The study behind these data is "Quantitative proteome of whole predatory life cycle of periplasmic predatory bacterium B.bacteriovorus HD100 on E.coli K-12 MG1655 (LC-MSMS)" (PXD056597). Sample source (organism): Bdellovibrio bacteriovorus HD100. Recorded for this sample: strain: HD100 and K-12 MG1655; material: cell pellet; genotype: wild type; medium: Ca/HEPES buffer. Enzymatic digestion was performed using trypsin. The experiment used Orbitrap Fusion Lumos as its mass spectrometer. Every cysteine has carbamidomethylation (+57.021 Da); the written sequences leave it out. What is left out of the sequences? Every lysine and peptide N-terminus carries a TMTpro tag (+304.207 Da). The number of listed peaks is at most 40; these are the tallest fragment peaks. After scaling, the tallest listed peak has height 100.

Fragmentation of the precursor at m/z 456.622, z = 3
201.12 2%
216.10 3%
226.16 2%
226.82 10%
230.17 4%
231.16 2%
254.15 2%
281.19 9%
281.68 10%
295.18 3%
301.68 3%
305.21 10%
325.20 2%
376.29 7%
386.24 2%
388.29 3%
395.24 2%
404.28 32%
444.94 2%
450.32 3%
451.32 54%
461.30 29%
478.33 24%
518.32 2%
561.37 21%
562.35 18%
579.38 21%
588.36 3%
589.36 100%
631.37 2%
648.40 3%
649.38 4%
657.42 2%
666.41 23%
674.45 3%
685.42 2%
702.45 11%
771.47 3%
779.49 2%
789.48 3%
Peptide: VGQLSQK, 99%
Monoisotopic mass: 1366.8429 Da
Share of listed intensity explained: 82%
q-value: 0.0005
Source protein: Pilus assembly protein PilO (pilO, Q6MPI8)
Residues: 73-79
Organism: Bdellovibrio bacteriovorus
Measured neutral mass: 1366.844 Da
Residues whose order the peaks leave open: none
Fragment ions: {"int. LS": 201.12, "int. SQ": 216.10, "y1^2": 226.16, "y2-NH3^2": 281.68, "tag ion": 305.21, "y3-NH3^2": 325.20, "a1": 376.29, "b1": 404.28, "y1": 451.32, "b2": 461.30, "a3": 561.37, "y2-NH3": 562.35, "y2": 579.38, "b3": 589.36, "y3-H2O": 648.40, "y3-NH3": 649.38, "y3": 666.41, "a4": 674.45, "b4-NH3": 685.42, "b4": 702.45, "b5-H2O": 771.47, "y4": 779.49, "b5": 789.48}